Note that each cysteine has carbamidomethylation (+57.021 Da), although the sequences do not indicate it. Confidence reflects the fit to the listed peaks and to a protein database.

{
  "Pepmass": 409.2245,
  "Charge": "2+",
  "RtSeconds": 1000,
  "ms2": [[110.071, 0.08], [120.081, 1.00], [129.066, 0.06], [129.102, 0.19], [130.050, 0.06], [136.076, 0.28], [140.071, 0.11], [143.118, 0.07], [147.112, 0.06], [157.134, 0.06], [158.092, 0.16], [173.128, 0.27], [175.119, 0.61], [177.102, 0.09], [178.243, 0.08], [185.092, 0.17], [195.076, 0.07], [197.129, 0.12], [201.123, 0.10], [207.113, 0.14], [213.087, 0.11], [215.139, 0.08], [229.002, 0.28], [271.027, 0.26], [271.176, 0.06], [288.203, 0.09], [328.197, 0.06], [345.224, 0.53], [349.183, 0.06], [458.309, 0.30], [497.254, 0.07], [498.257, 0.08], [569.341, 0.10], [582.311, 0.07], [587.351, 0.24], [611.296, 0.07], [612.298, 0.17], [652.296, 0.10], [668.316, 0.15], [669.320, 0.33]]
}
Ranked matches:
  ETELGLR | firm
Modifications: none
Molecular formula: C34H60N10O13
Theoretical neutral mass: 816.4341 Da
Precursor mass error: +0.4 ppm
Measured neutral mass: 816.434 Da
Peptide ends: one end was not made by the enzyme
Residues whose order the peaks leave open: E1-T2
Fragment assignments: 158.092: y1-NH3, 175.119: y1, 213.087: b2-H2O, 271.176: y2-NH3, 288.203: y2, 328.197: y3-NH3, 345.224: y3, 458.309: y4, 569.341: y5-H2O, 587.351: y5

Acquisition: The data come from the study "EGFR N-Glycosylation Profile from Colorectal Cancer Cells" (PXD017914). The sample analysed here came from Homo sapiens. Sample details: material: EGFR immunoprecipitate from colorectal cancer cells (in-gel digest); extract: EGFR immunoprecipitation, ~170 kDa gel band. Enzyme used for proteolysis: trypsin. MS/MS on Orbitrap Fusion, fragmentation by HCD.